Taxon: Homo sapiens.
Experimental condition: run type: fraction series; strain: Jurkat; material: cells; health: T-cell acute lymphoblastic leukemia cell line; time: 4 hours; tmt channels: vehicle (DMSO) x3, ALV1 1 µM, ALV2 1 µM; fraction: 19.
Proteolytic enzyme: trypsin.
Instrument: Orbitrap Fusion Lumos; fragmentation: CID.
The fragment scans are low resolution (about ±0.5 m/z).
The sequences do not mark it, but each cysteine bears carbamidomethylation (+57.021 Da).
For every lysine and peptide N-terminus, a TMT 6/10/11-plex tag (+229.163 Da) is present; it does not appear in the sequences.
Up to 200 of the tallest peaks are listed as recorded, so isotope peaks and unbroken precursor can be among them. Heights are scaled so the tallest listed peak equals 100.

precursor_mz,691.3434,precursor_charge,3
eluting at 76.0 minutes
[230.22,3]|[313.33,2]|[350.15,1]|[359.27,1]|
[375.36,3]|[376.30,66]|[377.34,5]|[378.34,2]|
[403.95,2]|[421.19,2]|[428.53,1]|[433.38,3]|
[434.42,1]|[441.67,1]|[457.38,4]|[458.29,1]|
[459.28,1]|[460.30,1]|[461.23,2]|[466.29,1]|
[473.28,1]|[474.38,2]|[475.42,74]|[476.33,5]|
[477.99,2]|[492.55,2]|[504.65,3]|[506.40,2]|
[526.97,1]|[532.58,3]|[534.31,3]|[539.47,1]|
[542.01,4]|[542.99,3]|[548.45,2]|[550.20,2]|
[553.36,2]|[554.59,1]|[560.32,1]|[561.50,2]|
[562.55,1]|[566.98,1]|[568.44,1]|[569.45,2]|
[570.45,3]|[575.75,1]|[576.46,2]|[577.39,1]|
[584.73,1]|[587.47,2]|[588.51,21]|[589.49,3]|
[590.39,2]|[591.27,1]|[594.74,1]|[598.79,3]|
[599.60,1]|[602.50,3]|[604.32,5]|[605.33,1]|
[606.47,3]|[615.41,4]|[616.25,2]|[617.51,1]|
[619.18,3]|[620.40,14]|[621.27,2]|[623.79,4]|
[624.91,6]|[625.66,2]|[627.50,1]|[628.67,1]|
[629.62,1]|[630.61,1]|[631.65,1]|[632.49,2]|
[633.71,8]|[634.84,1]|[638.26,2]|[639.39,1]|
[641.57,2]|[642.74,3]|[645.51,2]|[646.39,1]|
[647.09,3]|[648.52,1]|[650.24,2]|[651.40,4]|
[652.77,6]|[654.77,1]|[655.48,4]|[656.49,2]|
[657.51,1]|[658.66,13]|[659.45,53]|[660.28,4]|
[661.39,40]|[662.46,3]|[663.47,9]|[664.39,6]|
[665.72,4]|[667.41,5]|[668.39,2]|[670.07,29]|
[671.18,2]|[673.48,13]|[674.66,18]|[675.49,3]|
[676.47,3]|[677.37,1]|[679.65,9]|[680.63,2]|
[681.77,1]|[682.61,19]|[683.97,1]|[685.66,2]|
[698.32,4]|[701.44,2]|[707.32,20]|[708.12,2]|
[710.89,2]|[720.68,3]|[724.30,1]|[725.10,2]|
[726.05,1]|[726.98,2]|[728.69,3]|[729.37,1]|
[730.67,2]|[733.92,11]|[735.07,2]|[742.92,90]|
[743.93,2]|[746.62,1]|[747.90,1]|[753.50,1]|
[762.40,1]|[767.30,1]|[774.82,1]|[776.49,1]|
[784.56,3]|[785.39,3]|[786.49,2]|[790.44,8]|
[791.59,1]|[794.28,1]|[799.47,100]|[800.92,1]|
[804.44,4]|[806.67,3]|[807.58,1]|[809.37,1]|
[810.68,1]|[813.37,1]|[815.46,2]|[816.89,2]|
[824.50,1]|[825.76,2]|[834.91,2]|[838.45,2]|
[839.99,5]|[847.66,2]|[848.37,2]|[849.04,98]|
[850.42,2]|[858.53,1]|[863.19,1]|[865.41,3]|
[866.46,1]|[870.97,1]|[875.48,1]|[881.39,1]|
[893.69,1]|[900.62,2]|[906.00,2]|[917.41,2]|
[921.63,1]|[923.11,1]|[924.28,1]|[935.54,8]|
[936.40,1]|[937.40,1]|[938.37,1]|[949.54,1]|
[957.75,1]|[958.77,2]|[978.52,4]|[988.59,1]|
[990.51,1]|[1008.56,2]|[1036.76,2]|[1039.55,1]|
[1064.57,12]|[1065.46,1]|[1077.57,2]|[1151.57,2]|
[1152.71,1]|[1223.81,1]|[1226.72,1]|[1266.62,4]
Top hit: DMQPSM[Oxidation]ESDM[Oxidation]ALVK, likely, 75%; else DM[Oxidation]QPSMESDM[Oxidation]ALVK, unlikely, 25%
Protein match: Microtubule-associated protein 4 (MAP4, P27816); Species: Homo sapiens; Neutral mass: 2071.008 Da
Ion assignments under the best match: 376.30 is y1 | 377.34 is y1 M+1 | 457.38 is y2-H2O | 458.29 is y2-H2O M+1 | 475.42 is y2 | 570.45 is y3-H2O | 588.51 is y3 | 589.49 is y3 M+1 | 604.32 is b3 | 605.33 is b3 M+1 | 659.45 is y4 | 660.28 is y4 M+1 | 673.48 is a4 | 707.32 is b10++ | 733.92 is b11-H2O++ | 742.92 is b11++ | 806.67 is y5 | 807.58 is y5 M+1 | 849.04 is b13++ | 935.54 is b6 | 936.40 is b6 M+1 | 1064.57 is b7 | 1065.46 is b7 M+1 | 1151.57 is b8 | 1152.71 is b8 M+1 | 1266.62 is b9